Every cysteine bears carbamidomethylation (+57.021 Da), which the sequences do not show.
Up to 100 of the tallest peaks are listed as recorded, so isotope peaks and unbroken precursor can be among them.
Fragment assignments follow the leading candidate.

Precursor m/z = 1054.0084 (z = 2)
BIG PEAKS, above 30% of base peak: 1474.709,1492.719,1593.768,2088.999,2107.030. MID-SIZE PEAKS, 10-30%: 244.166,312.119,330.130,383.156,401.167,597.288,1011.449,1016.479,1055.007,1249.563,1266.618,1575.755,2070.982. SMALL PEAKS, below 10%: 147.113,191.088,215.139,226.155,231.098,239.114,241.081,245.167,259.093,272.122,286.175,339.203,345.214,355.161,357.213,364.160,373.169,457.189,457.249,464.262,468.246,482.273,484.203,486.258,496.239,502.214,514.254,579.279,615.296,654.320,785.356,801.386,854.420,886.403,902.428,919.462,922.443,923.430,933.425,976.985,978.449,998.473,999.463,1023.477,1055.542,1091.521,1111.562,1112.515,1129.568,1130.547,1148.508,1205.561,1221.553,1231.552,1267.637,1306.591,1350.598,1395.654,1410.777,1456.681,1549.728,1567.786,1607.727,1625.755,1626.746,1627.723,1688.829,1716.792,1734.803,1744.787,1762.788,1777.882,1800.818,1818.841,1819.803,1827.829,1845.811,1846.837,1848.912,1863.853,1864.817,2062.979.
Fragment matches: y1 at 147.113, y2 at 244.166, y3 at 345.214, y4 at 482.273, y5 at 597.288, y6 at 654.320, y7 at 801.386, y8 at 902.428, y9 at 1016.479, y10 at 1129.568, y11 at 1266.618, y12 at 1395.654, y13 at 1492.719, y14 at 1593.768, y16 at 1777.882, y17 at 1848.912, b2 at 259.093, b3 at 330.130, b4 at 401.167, b5 at 514.254, b6 at 615.296, b9 at 978.449, b10 at 1091.521, b11 at 1205.561, b15 at 1625.755, b16 at 1762.788, b17 at 1863.853, y2-H2O at 226.155, y4-H2O at 464.262, y5-H2O at 579.279, y9-H2O at 998.473, y9-NH3 at 999.463, y10-H2O at 1111.562, y13-H2O at 1474.709, y14-H2O at 1575.755, y15-H2O at 1688.829, b2-H2O at 241.081, b3-H2O at 312.119, b4-H2O at 383.156, b5-H2O at 496.239, b15-H2O at 1607.727, b16-H2O at 1744.787, b17-H2O at 1845.811, b17-NH3 at 1846.837, b17-H2O++ at 923.430, a2 at 231.098, a4 at 373.169, a5 at 486.258, a16 at 1734.803, LT internal at 215.139, HT internal at 239.114, EAA internal at 272.122, ALT internal at 286.175, AALT internal at 357.213, PEH internal at 364.160, y2 isotope at 245.167, b15 isotope at 1626.746
First choice: EEAALTPEHLNTFGDHTPK - 99%
Modified residues: none
Elemental formula: C92H139N25O32
Mass error: +0.2 ppm
Cleavages seen: 17 of 18
Precursor neutral mass: 2106.002 Da

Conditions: Organism(s): Streptomyces rimosus subsp. rimosus. Experimental condition: material: cells. Protease used: trypsin. Instrument of acquisition: Q Exactive HF. These are deconvoluted peaks, so an ion of higher charge, the precursor included, can appear at its 1+ m/z.